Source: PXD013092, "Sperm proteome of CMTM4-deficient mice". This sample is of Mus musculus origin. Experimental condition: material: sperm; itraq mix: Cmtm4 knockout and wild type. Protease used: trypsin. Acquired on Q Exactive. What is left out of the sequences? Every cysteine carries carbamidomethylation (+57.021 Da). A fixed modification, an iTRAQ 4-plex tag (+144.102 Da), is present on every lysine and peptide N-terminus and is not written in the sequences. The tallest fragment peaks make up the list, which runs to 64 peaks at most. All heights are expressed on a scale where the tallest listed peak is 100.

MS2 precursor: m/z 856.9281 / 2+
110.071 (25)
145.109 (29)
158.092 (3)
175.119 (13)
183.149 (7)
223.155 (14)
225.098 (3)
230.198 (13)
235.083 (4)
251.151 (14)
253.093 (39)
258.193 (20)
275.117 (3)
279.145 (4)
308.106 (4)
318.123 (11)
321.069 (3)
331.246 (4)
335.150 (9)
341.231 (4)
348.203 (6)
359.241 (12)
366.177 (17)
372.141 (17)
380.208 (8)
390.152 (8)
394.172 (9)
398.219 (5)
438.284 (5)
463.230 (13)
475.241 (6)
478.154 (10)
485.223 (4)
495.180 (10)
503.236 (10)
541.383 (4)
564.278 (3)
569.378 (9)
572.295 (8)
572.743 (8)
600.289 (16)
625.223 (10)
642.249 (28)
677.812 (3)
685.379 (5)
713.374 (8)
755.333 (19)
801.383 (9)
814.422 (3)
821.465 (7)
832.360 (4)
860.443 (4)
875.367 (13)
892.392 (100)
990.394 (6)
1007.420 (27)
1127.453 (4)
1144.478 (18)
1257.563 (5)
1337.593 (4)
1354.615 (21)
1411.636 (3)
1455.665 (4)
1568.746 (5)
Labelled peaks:
ion	m/z
y1	175.12
y2	335.15
y3	495.18
y4	642.25
y5	755.33
y6	892.39
y7	1007.42
y8	1144.48
y8++	572.74
y9	1257.56
y10	1354.62
y10++	677.81
y11	1455.67
b1	258.19
b2	359.24
b4	569.38
b6	821.47
y1-NH3	158.09
y2-NH3	318.12
y3-NH3	478.15
y4-NH3	625.22
y6-NH3	875.37
y7-NH3	990.39
y8-NH3	1127.45
y10-NH3	1337.59
b2-H2O	341.23
b3-H2O	438.28
a1	230.20
a2	331.25
a4	541.38
internal IH-CO	223.16
internal HD-CO	225.10
internal IH	251.15
internal HD	253.09
internal FC	308.11
internal CC	321.07
internal PIH	348.20
internal IHD	366.18
internal HDH	390.15
internal HIF	398.22
internal PIHD	463.23
internal IHDH	503.24
internal PIHDH	600.29
internal PIHDHI	713.37
imm. H	110.07
whole tag	145.11
Proposed peptide: LTPIHDHIFCCR, 99%
PTMs: only the fixed ones; Formula: C72[13C]3H117N22[15N]O19S2; Theoretical neutral mass: 1711.8409 Da; Bond coverage: 11 of 11; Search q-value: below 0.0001; Protein: Proteasome subunit beta type-6 (Psmb6, Q60692); Species: Mus musculus; Measured neutral mass: 1711.842 Da; Residues whose order the peaks leave open: none